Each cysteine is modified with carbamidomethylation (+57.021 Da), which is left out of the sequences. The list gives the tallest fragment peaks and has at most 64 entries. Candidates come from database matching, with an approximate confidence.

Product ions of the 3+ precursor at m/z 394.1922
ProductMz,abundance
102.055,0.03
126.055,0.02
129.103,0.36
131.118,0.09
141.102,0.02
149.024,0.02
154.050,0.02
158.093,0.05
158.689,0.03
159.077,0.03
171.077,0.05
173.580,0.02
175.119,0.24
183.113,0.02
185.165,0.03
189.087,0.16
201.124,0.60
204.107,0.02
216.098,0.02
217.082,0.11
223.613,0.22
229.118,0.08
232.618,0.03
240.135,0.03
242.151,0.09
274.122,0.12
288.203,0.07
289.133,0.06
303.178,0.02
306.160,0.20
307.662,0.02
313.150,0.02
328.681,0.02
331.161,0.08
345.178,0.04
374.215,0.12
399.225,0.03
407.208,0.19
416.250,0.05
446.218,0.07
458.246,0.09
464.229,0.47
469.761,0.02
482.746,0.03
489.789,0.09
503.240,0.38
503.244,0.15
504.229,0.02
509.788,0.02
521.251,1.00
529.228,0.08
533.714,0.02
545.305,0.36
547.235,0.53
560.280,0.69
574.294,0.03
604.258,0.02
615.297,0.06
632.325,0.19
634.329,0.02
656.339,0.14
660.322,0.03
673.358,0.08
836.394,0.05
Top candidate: SEKSDLGGTMR
Confidence: confident
Monoisotopic mass: 1179.5554 Da
Cleavages seen: 8 of 10
Protein: CTP synthase (pyrG, P0A7E7)
Species: Escherichia coli
Measured neutral mass: 1179.555 Da
Annotation: Imm-E at 102.055, y1-NH3 at 158.093, internal GT at 159.077, y1 at 175.119, a2 at 189.087, internal DL-CO at 201.124, y3++ at 204.107, internal GGT at 216.098, b2 at 217.082, y4-H2O++ at 223.613, internal DL at 229.118, y4++ at 232.618, b5++ at 274.122, y2-NH3 at 289.133, y2 at 306.160, internal KSD-H2O at 313.150, internal KSD at 331.161, b3 at 345.178, y3 at 407.208, y4-H2O at 446.218, y4 at 464.229, y9++ at 482.746, y5-H2O at 503.240, y5-NH3 at 504.229, y5 at 521.251, b5-H2O at 529.228, b5 at 547.235, a6 at 632.325, y6 at 634.329, b6 at 660.322, y8 at 836.394

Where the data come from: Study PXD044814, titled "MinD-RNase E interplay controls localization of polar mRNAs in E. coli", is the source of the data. Organism(s): Escherichia coli. Cleaved with trypsin. Recorded on Q Exactive Plus. Fragment m/z values are singly charged equivalents where a charge could be assigned, and as recorded otherwise.